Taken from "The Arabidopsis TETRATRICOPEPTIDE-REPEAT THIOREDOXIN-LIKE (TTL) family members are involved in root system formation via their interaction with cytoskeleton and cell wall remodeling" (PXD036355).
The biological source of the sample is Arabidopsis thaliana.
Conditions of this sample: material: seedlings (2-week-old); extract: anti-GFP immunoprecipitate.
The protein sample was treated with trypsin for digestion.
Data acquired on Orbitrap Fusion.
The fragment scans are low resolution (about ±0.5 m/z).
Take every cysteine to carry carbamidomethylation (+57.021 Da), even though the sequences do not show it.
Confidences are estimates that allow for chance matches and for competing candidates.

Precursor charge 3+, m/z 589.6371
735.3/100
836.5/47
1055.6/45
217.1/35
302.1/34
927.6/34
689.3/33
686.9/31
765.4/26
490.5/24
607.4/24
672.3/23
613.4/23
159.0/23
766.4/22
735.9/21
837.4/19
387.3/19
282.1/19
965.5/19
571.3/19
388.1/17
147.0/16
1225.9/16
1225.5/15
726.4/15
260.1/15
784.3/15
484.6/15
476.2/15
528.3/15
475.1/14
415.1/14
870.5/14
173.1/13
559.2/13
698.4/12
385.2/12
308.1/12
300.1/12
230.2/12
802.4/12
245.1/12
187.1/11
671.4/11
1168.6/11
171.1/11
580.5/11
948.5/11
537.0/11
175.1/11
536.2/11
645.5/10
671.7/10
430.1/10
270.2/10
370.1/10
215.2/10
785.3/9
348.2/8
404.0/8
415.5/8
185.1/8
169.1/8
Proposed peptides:
- QTSAPFGLEAGTAFELK, high, 99%
Monoisotopic mass: 1765.8887 Da | Precursor error: +0.5 ppm | Protein: Jacalin-related lectin 33 (JAL33, O04311) | Organism: Arabidopsis thaliana | Neutral mass: 1765.889 Da | Stretches of unproven order: Q1-T2, A4-G7, G11-T12, A13-E15
Ions assigned: 147.0 y1, 230.2 b2, 260.1 y2, 300.1 b3-NH3, 607.4 y5, 671.4 b7-H2O, 672.3 b7-NH3, 689.3 b7, 726.4 y14++, 765.4 y7, 802.4 b8, 836.5 y8, 837.4 y8 M+1, 948.5 y9-NH3, 965.5 y9